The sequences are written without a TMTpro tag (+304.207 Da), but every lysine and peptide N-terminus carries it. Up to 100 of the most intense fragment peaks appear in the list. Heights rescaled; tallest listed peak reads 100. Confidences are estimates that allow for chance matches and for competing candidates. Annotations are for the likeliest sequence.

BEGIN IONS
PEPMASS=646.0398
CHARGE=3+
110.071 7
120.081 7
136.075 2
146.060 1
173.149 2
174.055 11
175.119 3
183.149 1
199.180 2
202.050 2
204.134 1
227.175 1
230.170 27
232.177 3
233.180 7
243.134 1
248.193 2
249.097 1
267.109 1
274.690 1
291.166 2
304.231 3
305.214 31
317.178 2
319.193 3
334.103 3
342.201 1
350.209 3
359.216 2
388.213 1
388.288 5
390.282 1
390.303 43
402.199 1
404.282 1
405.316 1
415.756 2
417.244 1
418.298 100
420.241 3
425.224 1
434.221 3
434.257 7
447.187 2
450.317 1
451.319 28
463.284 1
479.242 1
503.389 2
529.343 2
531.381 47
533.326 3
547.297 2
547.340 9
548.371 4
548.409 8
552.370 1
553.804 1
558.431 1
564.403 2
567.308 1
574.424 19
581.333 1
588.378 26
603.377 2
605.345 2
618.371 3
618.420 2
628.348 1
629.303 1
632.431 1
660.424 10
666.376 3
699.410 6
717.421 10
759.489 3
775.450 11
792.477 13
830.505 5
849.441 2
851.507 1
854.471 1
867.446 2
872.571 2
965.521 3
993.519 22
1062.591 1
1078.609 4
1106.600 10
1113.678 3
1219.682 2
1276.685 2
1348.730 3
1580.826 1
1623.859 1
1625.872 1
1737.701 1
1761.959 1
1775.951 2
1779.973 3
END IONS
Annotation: imm. H (110.071), tag ion (305.214), int LID (342.201), y3-H2O(2+) (350.209), y3(2+) (359.216), y4(2+) (415.756), b1 (434.257), int IDW(diox) (447.187), y1 (451.319), b2 (547.340), y6(2+) (581.333), y2 (588.378), a3 (632.431), b3 (660.424), y3-H2O (699.410), y3 (717.421), b4 (775.450), y4 (830.505), a5 (965.521), b5 (993.519), a6 (1078.609), b6 (1106.600), b7 (1219.682), y7 (1276.685), b8 (1348.730)
Top candidate: ELIDW(diox)LIEHK (probable)
Modifications: dioxidation on W5; Explained intensity: 34%; Cleavages seen: 9 of 9; Order not fixed by the main ion series: none

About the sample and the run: Origin (species): Mus musculus. Experimental condition: strain: C57BL/6J; genotype: wild type; mixed in run: ages 6, 15, 24 and 30 months. Protease for the digest: trypsin. Tandem mass spectra were obtained on Orbitrap Fusion Lumos.